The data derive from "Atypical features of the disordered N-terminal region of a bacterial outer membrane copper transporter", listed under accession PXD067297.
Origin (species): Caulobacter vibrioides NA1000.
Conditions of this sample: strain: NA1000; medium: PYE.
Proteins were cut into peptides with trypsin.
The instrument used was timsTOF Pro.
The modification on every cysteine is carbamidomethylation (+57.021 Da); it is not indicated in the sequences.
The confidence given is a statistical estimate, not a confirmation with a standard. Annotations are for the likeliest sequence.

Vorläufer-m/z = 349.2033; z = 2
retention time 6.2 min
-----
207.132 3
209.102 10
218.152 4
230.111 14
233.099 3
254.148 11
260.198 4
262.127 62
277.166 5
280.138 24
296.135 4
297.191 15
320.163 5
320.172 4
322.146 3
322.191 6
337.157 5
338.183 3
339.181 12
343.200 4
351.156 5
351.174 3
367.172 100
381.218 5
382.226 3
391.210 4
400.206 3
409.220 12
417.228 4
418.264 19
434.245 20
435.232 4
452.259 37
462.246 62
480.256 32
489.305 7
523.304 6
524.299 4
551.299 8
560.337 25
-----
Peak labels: 218.15 y2+; 418.26 y4+; 489.31 y5+; 560.34 y6+; 209.10 b2+; 280.14 b3+; 367.17 b4+; 480.26 b5+; 551.30 b6+; 262.13 b3-H2O+; 462.25 b5-H2O+; 452.26 a5+; 230.11 internal-AAS; 343.20 internal-AASL
Interpretation: HAASLAK, very strong, 99%
PTMs: none
Calculated mass: 696.3919 Da
Precursor mass error: +0.2 ppm
Intensity explained: 72%
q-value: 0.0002
Species: Caulobacter vibrioides
Order taken from the database: none